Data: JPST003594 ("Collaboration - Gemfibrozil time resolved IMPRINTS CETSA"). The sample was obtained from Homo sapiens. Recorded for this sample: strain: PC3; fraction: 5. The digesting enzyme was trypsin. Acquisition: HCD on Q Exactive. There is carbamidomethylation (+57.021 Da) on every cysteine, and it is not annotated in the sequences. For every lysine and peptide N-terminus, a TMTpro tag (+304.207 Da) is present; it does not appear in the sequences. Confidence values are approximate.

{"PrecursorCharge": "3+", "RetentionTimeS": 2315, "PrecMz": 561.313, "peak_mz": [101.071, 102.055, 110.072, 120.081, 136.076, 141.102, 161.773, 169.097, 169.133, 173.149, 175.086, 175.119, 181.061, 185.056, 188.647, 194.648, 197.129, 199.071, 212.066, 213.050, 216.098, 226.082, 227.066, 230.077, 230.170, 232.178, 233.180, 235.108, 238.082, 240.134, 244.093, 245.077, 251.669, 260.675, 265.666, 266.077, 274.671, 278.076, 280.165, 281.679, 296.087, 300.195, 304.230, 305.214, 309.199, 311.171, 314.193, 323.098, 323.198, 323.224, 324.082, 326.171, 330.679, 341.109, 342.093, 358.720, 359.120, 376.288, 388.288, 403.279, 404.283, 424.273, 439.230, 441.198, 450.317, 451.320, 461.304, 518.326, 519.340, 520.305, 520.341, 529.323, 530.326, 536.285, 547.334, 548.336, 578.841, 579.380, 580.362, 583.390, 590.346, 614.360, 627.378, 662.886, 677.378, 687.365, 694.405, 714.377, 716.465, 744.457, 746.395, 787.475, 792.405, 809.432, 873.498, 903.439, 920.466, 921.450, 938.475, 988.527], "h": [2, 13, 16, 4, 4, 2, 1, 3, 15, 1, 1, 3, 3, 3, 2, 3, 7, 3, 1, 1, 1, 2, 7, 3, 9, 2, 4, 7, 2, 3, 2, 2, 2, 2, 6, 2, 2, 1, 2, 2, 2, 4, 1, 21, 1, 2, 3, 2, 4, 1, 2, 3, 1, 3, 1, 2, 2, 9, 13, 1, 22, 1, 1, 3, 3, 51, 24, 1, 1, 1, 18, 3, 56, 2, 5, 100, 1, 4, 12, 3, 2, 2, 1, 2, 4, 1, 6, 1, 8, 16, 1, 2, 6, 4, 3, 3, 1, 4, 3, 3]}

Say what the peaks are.
451.320: y1, 580.362: y2, 694.405: y3, 809.432: y4, 938.475: y5, 404.283: b1, 461.304: b2, 548.336: b3, 744.457: b5, 873.498: b6, 988.527: b7, 281.679: y2-H2O^2, 677.378: y3-NH3, 792.405: y4-NH3, 920.466: y5-H2O, 921.450: y5-NH3, 530.326: b3-H2O, 627.378: b4-H2O, 376.288: a1, 520.341: a3, 716.465: a5, 169.133: int(PV-CO), 197.129: int(PV), 216.098: int(NE-CO), 226.082: int(NE-H2O), 227.066: int(ED-H2O), 230.077: int(DN), 244.093: int(NE), 245.077: int(ED), 326.171: int(PVE), 341.109: int(EDN-H2O), 359.120: int(EDN), 441.198: int(PVED), 102.055: E immonium, 305.214: whole tag

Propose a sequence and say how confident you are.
{"VGSPVEDNEK": "99%"}